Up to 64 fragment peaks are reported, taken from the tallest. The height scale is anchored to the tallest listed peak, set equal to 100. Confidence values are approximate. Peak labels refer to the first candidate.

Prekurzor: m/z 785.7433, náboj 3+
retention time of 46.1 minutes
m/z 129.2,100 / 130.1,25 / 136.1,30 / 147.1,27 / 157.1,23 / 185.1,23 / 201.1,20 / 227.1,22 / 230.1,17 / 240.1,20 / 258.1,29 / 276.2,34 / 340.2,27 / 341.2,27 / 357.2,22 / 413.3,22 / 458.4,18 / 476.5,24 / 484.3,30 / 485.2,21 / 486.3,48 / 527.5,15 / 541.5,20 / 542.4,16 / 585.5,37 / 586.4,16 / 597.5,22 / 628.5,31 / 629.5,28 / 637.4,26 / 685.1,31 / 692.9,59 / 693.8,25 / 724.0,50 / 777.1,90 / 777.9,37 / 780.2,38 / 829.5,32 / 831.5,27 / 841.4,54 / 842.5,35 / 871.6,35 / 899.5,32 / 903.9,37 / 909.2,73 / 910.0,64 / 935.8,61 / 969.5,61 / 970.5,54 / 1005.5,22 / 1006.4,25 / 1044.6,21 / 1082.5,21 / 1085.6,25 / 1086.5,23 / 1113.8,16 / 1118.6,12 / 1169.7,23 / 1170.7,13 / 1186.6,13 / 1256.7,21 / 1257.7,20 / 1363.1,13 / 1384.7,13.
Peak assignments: 157.1 (y1-H2O), 201.1 (a2), 258.1 (y2-H2O), 276.2 (y2), 340.2 (b3-NH3), 357.2 (b3), 413.3 (y3), 458.4 (b8++), 484.3 (y4), 486.3 (b4), 541.5 (b10-H2O++), 585.5 (y10++), 597.5 (y5), 628.5 (b12-H2O++ or y11++), 637.4 (b12++), 685.1 (b13-H2O++), 841.4 (y7), 842.5 (y7 isotope), 871.6 (y16++), 935.8 (y17++), 969.5 (y8), 1082.5 (y9), 1169.7 (y10), 1170.7 (y10 isotope), 1186.6 (b11), 1256.7 (y11), 1257.7 (y11 isotope)
Plausible peptides: {"LDKEKAETLASSLQEDLAHTR": "99%"}
Molecular formula: C99H167N29O37; Theoretical neutral mass: 2354.2078 Da; Intensity explained: 40%; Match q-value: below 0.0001; Protein's organism: Mus musculus; Order not shown by the fragments: L1-K3, A6-T8, L9-A10, E15-D16, T20-R21

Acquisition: The sample analysed here came from Mus musculus. Sample details: strain: TX1072 female embryonic stem cell line or derived clone; material: embryonic stem cell nuclear extract; extract: anti-FLAG immunoprecipitation, on-bead digest. Enzyme: trypsin. The measurements used Orbitrap Fusion as the mass spectrometer and HCD for fragmentation. Low-resolution MS/MS; allow 0.5 m/z on fragment masses.